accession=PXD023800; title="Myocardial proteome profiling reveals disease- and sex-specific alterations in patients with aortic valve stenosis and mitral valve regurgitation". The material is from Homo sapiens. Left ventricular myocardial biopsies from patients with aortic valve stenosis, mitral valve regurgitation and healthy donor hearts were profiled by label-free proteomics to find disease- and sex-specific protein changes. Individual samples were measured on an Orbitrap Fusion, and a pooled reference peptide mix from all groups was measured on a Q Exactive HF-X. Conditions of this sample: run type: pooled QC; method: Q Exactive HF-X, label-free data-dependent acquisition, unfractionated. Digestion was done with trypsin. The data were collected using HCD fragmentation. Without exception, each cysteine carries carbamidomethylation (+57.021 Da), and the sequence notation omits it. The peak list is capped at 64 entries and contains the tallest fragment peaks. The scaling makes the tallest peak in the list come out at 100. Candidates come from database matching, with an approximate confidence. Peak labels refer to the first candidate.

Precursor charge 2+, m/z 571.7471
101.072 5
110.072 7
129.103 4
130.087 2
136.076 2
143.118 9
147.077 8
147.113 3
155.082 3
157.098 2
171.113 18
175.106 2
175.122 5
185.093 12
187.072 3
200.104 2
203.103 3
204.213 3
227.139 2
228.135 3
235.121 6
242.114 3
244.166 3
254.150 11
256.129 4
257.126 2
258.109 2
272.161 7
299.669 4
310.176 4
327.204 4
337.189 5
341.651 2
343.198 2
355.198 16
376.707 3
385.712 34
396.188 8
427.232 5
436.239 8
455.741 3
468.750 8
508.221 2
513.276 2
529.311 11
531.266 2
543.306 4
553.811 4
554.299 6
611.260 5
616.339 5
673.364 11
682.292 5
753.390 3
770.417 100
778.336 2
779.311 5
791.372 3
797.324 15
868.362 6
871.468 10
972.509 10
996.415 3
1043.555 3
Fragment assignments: {"147.077": "y2", "235.121": "b2", "611.260": "b6", "682.292": "b7", "341.651": "b7++", "797.324": "b8", "868.362": "b9", "996.415": "b10", "257.126": "y3-H2O", "258.109": "y3-NH3", "779.311": "b8-H2O", "101.072": "imm. Q", "110.072": "imm. H"}
Hits: {"HPGDFGADAQGA": 0.85}
Mods: none; Elemental formula: C48H67N15O18; Calculated mass: 1141.4789 Da; Precursor error: +0.7 ppm; Backbone bonds with an ion: 6 of 11; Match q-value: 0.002; Precursor neutral mass: 1141.480 Da; Cleavage: one end was not made by the enzyme; Order not fixed by the main ion series: H1-P2, G3-G6, G11-A12